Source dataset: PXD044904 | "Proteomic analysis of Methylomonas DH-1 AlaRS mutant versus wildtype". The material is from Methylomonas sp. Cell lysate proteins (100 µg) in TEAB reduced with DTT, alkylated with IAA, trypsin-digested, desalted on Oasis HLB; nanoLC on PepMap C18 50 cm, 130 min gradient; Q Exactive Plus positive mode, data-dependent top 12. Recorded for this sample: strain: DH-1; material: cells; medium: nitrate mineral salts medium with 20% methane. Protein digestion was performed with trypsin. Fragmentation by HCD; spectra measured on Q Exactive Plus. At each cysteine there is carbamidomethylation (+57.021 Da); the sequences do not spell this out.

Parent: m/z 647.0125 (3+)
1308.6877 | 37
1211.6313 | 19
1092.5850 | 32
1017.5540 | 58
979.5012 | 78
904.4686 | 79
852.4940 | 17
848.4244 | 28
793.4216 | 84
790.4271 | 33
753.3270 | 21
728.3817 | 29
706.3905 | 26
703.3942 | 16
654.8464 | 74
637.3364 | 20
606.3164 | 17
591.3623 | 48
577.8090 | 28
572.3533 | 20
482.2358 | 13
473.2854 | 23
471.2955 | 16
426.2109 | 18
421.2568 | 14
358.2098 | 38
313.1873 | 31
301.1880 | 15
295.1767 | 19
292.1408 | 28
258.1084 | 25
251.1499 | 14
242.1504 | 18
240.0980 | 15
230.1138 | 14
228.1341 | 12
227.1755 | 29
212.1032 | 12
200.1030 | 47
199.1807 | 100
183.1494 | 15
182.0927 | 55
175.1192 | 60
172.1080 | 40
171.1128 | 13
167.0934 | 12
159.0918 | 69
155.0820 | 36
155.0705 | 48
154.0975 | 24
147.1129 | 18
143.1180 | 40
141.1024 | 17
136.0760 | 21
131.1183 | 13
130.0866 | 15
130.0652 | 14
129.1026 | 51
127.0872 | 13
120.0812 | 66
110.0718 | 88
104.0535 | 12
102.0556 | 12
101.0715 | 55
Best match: ILQEFPGHLNSMVNLAR
Reliability: 99%
Mods: none
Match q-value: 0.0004
Observed mass: 1938.016 Da
Fragment matches: y1 175.1192, y4 473.2854, y5 572.3533, y6 703.3942, y7 790.4271, y8 904.4686, y9 1017.5540, y10(2+) 577.8090, y11 1211.6313, y11(2+) 606.3164, y12 1308.6877, y12(2+) 654.8464, y13(2+) 728.3817, b2 227.1755, y15-NH3(2+) 848.4244, a2 199.1807, PGH internal 292.1408, Q immonium 101.0715, E immonium 102.0556, M immonium 104.0535, H immonium 110.0718, F immonium 120.0812